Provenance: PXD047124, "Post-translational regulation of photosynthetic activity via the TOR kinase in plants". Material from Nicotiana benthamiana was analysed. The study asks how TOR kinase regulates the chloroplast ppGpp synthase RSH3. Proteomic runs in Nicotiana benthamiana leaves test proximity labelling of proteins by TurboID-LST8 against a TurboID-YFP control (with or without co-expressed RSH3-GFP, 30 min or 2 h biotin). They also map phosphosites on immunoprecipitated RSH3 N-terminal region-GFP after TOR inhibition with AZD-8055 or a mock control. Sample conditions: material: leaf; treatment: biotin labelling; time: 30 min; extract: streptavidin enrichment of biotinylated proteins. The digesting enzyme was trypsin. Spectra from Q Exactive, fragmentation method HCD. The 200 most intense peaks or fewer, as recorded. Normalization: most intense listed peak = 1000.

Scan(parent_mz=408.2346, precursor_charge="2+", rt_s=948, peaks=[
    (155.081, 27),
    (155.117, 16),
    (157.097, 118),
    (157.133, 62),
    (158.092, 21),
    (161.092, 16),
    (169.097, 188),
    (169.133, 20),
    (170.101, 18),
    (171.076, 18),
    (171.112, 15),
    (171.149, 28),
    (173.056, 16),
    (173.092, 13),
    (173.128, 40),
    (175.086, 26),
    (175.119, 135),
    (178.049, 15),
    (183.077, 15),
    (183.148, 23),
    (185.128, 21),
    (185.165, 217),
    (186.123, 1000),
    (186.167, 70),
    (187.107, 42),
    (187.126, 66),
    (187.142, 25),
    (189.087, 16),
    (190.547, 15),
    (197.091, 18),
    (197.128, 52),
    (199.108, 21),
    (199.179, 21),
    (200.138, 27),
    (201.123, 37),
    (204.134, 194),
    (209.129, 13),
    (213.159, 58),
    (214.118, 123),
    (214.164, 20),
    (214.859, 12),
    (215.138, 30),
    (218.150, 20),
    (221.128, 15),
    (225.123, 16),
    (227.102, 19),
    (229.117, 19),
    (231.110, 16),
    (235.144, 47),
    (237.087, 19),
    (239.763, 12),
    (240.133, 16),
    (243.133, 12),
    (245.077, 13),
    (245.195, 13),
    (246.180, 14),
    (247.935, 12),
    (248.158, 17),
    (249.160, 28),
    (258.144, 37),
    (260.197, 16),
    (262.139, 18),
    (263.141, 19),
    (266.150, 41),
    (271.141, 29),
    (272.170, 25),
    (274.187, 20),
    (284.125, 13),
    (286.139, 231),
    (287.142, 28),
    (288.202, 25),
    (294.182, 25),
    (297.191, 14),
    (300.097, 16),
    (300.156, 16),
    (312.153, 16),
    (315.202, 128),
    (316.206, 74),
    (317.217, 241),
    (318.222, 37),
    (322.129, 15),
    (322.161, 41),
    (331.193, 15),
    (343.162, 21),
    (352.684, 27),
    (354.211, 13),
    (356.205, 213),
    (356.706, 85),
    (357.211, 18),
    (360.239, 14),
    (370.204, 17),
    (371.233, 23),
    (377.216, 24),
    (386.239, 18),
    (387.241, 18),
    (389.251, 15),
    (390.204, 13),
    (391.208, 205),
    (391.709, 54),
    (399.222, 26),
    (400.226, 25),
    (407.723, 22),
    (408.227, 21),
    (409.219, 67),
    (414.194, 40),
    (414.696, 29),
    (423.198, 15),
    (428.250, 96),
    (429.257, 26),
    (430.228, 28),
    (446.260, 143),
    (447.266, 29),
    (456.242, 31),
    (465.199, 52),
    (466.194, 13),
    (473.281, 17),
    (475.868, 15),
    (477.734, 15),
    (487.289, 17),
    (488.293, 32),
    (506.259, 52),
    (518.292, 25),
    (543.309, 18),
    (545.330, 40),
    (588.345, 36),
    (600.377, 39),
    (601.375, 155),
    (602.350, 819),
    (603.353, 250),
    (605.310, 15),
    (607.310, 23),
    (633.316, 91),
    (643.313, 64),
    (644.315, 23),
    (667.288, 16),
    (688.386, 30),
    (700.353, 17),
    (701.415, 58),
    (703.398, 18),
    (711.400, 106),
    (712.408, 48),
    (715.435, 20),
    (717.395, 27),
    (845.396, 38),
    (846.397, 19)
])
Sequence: NVGVELGK
Confidence in the match: 99%
PTMs: none
Calculated monoisotopic mass: 814.4549 Da
Precursor mass error: -0.3 ppm
Matched intensity: 47%
Cleavages seen: 6 of 7
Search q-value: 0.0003
Observed mass: 814.455 Da
Fragment ions: 204.134 (y2), 317.217 (y3), 446.260 (y4), 545.330 (y5), 602.350 (y6), 701.415 (y7), 214.118 (b2), 271.141 (b3), 370.204 (b4), 187.107 (y2-NH3), 428.250 (y4-H2O), 197.091 (b2-NH3), 186.123 (a2), 157.097 (int(VG)), 171.112 (int(LG)), 201.123 (int(VE-CO)), 215.138 (int(EL-CO)), 225.123 (int(EL-H2O)), 229.117 (int(VE)), 243.133 (int(EL)), 286.139 (int(GVE)), 300.156 (int(ELG)), 399.222 (int(GVEL)), 187.126 (a2 M+1), 287.142 (int(GVE) M+1), 318.222 (y3 M+1), 429.257 (y4-H2O M+1), 447.266 (y4 M+1), 603.353 (y6 M+1)